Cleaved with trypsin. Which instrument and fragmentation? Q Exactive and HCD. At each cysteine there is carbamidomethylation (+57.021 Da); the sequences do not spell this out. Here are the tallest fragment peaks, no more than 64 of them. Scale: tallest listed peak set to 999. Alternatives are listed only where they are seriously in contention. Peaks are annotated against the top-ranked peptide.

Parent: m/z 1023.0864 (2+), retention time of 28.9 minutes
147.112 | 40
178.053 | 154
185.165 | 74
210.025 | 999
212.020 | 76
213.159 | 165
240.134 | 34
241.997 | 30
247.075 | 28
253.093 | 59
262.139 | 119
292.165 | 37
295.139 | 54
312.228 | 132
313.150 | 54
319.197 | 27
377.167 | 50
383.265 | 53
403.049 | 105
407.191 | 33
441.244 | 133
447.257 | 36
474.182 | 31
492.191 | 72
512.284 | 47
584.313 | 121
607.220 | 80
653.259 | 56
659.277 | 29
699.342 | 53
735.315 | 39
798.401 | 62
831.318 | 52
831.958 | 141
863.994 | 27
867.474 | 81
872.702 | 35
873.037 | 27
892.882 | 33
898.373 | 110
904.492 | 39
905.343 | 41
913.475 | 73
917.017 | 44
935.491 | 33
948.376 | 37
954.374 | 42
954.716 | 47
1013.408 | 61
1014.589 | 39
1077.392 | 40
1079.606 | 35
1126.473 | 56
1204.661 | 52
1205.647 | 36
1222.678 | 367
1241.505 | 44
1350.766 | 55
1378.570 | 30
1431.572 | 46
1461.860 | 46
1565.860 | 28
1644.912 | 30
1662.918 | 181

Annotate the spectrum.
y1+ (147.112) | y3+ (319.197) | y4+ (447.257) | y5+ (584.313) | y6+ (699.342) | y8+ (913.475) | y11+ (1222.678) | y12+ (1350.766) | y14+ (1565.860) | y15+ (1662.918) | y15++ (831.958) | y16++ (867.474) | y17++ (917.017) | b2+ (213.159) | b3+ (312.228) | b4+ (383.265) | b14+ (1461.860) | b16++ (863.994) | y11-H2O+ (1204.661) | y11-NH3+ (1205.647) | y15-H2O+ (1644.912) | a2+ (185.165) | int PSQ-H2O (295.139) | int PSQ (313.150) | int PSQK (441.244)

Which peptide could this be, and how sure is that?
LVVAPSQKPVITIDHQATK
Confidence in the match: 0.99